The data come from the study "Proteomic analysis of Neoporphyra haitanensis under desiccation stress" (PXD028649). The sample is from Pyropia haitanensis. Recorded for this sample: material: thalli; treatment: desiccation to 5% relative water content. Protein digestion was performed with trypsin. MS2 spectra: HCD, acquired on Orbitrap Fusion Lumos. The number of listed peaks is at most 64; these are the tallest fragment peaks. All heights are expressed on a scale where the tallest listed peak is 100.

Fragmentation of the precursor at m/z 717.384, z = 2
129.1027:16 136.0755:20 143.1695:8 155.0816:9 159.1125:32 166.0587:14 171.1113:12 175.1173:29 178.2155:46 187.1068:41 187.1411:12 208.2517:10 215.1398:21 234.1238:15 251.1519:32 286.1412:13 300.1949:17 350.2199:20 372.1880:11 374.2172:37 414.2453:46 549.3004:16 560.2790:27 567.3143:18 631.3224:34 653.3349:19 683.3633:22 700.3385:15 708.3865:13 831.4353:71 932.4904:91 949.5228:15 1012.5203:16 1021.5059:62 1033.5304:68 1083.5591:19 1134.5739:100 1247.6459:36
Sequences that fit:
1. SVITTTISAADAAGR [confident, 99%]
Mods: none
Elemental formula: C59H104N18O23
Explained intensity: 57%
Cleavages seen: 9 of 14
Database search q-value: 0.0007
Precursor neutral mass: 1432.753 Da
Identified fragments:
ion	m/z
y_1 +R	175.1173
y_4 +AAG	374.2172
y_6 +AD	560.2790
y_7 +A	631.3224
y_9 +IS	831.4353
y_10 +T	932.4904
y_11 +T	1033.5304
y_12 +T	1134.5739
y_13 +I	1247.6459
b_2 +SV	187.1068
b_3 +I	300.1949
y_8-H2O	700.3385
a_2	159.1125
prec-H2O++	708.3865
internal IT	215.1398